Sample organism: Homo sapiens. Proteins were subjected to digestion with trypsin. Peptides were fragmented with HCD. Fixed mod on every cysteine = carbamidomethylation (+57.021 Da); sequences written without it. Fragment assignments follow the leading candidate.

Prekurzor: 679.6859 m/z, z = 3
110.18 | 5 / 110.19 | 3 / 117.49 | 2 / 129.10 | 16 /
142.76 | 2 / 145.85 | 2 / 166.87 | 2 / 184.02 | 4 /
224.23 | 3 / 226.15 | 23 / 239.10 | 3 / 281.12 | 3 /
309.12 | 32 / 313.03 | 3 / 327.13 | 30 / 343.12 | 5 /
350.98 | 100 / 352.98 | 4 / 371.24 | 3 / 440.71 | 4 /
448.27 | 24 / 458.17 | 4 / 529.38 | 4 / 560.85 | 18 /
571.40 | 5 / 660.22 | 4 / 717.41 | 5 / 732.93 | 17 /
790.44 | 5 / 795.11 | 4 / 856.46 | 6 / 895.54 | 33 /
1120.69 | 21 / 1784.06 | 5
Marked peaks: y4 = 529.38; y6²⁺ = 371.24; y8 = 895.54; y8²⁺ = 448.27; y10 = 1120.69; y10²⁺ = 560.85; y14²⁺ = 732.93; y15²⁺ = 790.44; b3 = 327.13; b4 = 458.17; b6 = 660.22; y1-H2O = 129.10; b3-H2O = 309.12; internal-PK = 226.15
Proposed peptide: [Gln->pyro-Glu]-QSQMDSSAVPKPGPDLLRK
Probability correct: 90%
Modifications: cyclisation to pyroglutamate on the N-terminus
Molecular formula: C87H145N25O29S
Precursor error: -0.1 ppm
Bonds covered: 8 of 18
From protein: Methyl-CpG-binding domain protein 5 (MBD5, Q9P267)
Location: 672-690
Protein's organism: Homo sapiens
Residues whose order the peaks leave open: Q1-Q3, S7-V9, P10-K11, P12-G13, P14-D15, L16-K19